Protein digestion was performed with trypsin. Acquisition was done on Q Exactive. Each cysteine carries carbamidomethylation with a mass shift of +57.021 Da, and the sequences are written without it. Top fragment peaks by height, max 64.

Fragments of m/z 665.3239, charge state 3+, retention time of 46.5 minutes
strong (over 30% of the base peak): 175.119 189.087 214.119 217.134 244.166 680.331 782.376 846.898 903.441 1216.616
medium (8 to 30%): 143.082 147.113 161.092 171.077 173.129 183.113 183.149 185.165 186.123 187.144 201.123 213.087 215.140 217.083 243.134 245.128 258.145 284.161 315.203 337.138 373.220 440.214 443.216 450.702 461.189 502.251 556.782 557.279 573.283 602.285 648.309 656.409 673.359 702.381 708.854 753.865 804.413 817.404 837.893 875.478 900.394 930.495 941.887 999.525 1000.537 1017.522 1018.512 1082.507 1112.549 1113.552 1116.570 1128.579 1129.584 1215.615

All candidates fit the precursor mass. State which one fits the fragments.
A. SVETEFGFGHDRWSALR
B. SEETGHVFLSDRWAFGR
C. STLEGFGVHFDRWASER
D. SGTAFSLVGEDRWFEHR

Answer: C
The number of matched b and y ions is 1 for A, 2 for B, 10 for C and 1 for D.

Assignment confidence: near certain, 99%
Peak labels: y1 (175.119); y5 (648.309); y6 (804.413); y9 2+ (602.285); y11 2+ (680.331); y12 2+ (753.865); y13 2+ (782.376); y14 2+ (846.898); y15 2+ (903.441); b2 (189.087); y14-H2O 2+ (837.893); b2-H2O (171.077); b3-H2O (284.161); a2 (161.092)